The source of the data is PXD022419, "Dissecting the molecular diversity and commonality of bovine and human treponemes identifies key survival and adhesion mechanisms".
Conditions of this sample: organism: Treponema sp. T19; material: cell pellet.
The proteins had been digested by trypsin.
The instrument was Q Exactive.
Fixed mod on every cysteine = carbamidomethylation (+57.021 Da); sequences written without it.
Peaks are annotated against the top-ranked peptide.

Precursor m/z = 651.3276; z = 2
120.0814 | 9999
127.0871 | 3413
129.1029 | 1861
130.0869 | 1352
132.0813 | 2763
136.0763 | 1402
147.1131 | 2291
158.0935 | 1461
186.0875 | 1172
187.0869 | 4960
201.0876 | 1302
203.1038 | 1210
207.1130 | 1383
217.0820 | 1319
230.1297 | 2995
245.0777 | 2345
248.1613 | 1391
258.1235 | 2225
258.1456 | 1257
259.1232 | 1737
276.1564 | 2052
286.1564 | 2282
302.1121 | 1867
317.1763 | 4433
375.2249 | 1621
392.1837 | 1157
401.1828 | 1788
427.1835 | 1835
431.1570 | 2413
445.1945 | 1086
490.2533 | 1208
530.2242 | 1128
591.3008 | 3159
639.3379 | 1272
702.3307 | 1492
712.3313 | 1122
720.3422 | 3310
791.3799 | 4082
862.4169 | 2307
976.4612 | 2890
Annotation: 147.1131 (y1), 248.1613 (y2), 639.3379 (y5), 258.1235 (b2), 129.1029 (y1-H2O), 130.0869 (y1-NH3), 230.1297 (a2), 136.0763 (immonium Y)
Peptide candidates:
1. AWEYIYDLTK (prob. 0.90)
Modified residues: none; Chemical formula: C63H88N12O18; Theoretical neutral mass: 1300.6340 Da; Precursor mass error: +5.1 ppm; Intensity explained: 16%; Cleavages seen: 4 of 9; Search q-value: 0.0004; Source protein: ADP-ribosylglycohydrolase (HMPREF9195_01188, A0AA87NMG5); Protein positions: 3-12; Measured neutral mass: 1300.641 Da; Order not fixed by the main ion series: A1-W2, E3-I5, Y6-L8
Further peaks fit a co-eluting peptide: VWDEISFVNAAETDVEK (3+, m/z 651.32): 276.1564 (y2), 286.1564 (b2), 375.2249 (y3), 401.1828 (b3), 490.2533 (y4), 530.2242 (b4), 591.3008 (y5), 720.3422 (y6), 791.3799 (y7), 862.4169 (y8), 976.4612 (y9)